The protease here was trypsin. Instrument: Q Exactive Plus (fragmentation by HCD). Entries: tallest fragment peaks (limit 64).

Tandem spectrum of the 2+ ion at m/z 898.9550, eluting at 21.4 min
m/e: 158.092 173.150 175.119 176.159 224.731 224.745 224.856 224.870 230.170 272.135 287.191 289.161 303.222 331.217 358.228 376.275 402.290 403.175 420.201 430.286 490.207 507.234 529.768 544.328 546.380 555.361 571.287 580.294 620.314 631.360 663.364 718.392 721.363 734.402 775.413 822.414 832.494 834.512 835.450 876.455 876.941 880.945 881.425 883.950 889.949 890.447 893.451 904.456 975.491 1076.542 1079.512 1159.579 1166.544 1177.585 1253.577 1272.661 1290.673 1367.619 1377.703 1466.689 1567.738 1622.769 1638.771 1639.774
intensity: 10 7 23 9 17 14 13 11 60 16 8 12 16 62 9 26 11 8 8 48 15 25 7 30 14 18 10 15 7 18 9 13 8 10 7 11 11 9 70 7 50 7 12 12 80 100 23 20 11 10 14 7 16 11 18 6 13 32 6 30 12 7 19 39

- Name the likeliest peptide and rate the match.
  - [TMT6plex]-TVNSSGEATTISMGGR (99%)

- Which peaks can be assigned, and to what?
  158.092 y1-NH3+ | 175.119 y1+ | 230.170 cleaved tag | 272.135 y3-NH3+ | 289.161 y3+ | 303.222 a1+ | 331.217 b1+ | 402.290 a2+ | 403.175 y4-NH3+ | 420.201 y4+ | 430.286 b2+ | 490.207 y5-NH3+ | 507.234 y5+ | 544.328 b3+ | 620.314 y6+ | 631.360 b4+ | 718.392 b5+ | 721.363 y7+ | 775.413 b6+ | 822.414 y8+ | 889.949 parent-H2O++ | 890.447 parent-NH3++ | 893.451 y9+ | 904.456 b7+ | 975.491 b8+ | 1076.542 b9+ | 1079.512 y11+ | 1159.579 b10-H2O+ | 1166.544 y12+ | 1177.585 b10+ | 1253.577 y13+ | 1272.661 b11-H2O+ | 1290.673 b11+ | 1367.619 y14+ | 1377.703 b12+ | 1466.689 y15+

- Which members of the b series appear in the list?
  b1, b2, b3, b4, b5, b6, b7, b8, b9, b10, b11 and b12.